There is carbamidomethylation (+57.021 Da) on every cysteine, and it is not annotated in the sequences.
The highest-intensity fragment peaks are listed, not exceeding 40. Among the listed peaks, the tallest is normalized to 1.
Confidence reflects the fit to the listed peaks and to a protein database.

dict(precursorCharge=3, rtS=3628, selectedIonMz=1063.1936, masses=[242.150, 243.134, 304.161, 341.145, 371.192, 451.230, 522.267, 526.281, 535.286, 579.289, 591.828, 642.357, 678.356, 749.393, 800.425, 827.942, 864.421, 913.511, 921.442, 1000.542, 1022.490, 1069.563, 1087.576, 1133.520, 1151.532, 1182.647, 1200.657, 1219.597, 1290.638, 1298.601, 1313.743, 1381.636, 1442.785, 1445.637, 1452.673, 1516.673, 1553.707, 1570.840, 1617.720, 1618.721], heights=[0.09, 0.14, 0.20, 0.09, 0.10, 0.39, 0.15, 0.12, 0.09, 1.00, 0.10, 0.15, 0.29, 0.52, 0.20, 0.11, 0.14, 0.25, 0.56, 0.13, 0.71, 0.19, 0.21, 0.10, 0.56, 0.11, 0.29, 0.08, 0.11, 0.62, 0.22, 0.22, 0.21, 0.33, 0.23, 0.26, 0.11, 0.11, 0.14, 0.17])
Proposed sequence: KNTLNASALSSILEQTAM(+15.99)FETGDAVGAFER
Assignment confidence: very strong, 99%
Modified residues: oxidation on M18
Theoretical neutral mass: 3186.5503 Da
Share of listed intensity explained: 94%
Backbone bonds with an ion: 22 of 29
Neutral mass: 3186.559 Da
Marked peaks:
  243.134 internal LE
  304.161 y2
  371.192 internal LEQ
  451.230 y3
  522.267 y4
  535.286 b11-H2O²⁺
  579.289 y5
  591.828 b12-H2O²⁺
  642.357 b6
  678.356 y6
  749.393 y7
  800.425 b8
  827.942 b16-NH3²⁺
  864.421 y8
  913.511 b9
  921.442 y9
  1000.542 b10
  1022.490 y10
  1069.563 b11-H2O
  1087.576 b11
  1133.520 y11-H2O
  1151.532 y11
  1182.647 b12-H2O
  1200.657 b12
  1298.601 y12
  1313.743 b13
  1381.636 y13-CH4SO
  1442.785 b14
  1445.637 y13
  1452.673 y14-CH4SO
  1516.673 y14
  1570.840 b15
  1617.720 y15
  1618.721 y15 iso1

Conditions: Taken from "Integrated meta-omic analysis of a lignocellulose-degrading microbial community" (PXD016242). Recorded for this sample: organism: SEM1b microbial consortium (Ruminiclostridium thermocellum, Coprothermobacter proteolyticus, Methanothermobacter thermautotrophicus and others); material: cells from culture; medium: spruce cellulose medium; time: 23 h. Digested with trypsin. Instrument = Q Exactive; fragmentation = HCD.